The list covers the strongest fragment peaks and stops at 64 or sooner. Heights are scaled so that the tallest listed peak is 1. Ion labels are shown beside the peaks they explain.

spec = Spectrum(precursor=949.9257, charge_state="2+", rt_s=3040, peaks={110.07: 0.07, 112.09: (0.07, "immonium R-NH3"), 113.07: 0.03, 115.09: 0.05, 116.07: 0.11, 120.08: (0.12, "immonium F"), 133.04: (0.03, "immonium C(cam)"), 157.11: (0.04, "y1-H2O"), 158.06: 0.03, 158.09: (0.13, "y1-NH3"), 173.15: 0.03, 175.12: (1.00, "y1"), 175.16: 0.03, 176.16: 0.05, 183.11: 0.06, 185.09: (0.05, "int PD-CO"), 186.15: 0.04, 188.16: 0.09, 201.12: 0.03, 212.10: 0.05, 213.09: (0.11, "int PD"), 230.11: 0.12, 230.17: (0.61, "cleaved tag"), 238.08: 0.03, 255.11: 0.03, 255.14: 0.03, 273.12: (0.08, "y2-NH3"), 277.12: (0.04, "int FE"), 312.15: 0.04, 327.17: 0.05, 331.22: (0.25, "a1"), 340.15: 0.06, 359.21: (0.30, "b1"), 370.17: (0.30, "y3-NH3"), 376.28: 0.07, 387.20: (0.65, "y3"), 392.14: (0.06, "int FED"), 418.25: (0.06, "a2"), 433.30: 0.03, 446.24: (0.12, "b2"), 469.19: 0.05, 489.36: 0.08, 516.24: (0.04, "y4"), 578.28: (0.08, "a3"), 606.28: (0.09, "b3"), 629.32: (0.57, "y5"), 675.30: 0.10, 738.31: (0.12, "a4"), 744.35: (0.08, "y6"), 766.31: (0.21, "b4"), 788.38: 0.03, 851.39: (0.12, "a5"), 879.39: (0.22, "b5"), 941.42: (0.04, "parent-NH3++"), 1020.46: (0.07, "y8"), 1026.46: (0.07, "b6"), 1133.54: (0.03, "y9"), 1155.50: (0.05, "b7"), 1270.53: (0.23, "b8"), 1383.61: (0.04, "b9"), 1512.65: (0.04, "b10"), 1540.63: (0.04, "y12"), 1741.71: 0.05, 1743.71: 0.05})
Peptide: [TMT6plex]-ESC[Carbamidomethyl]C[Carbamidomethyl]IFEDLEPDR
Reliability: 99%
Formula: C76[13C]4H124N19[15N]O29S2
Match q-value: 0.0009
Protein: Cardiomyopathy-associated protein 5 (Cmya5, Q70KF4)
Order taken from the database: P11-D12

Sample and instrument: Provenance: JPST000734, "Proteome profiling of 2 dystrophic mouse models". Sample species: Mus musculus. The sample: strain: C57BL/6 background; material: tibialis anterior muscle; health: mixed: healthy and Duchenne muscular dystrophy models; time: 16 weeks of age; multiplexed genotypes: wild type, mdx, mdx52 (3 mice each); fraction: IEF fraction 07. The proteins underwent trypsin digestion. Measured on Q Exactive (HCD).